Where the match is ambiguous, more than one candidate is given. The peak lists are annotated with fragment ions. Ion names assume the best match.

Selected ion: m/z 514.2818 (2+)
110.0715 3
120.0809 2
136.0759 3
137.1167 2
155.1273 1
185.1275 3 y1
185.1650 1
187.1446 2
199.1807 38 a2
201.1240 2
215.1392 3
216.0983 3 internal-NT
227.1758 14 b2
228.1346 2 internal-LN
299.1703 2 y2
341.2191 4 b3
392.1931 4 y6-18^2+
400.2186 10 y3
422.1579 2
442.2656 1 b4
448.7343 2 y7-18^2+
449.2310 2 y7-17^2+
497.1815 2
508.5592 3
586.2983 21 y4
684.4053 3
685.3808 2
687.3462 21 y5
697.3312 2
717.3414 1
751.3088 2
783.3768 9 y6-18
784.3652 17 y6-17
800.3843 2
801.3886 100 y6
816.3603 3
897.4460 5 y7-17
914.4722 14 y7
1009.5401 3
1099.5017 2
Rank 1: LLNTWTNR(+10.01) (confident)
Modified residues: a heavy SILAC label on R8
Molecular formula: C39[13C]6H72N10[15N]4O13
Monoisotopic mass: 1026.5486 Da
Precursor error: +0.4 ppm
Matched intensity: 85%
Bond coverage: 7 of 7
Source protein: DNA-dependent protein kinase catalytic subunit (PRKDC, P78527)
Residues: 3160-3167
Species: Homo sapiens
Precursor neutral mass: 1026.549 Da

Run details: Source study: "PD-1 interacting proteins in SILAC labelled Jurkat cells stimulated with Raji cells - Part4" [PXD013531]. The sample is from Homo sapiens. Experimental condition: strain: Jurkat T cells with heavy-labelled Raji B cells; material: PD-1-OST affinity-purified complexes from cell lysate; extract: Strep-Tactin affinity purification. Peptides were generated by digestion with trypsin. Acquired on Orbitrap Fusion Lumos. These are deconvoluted peaks, so an ion of higher charge, the precursor included, can appear at its 1+ m/z.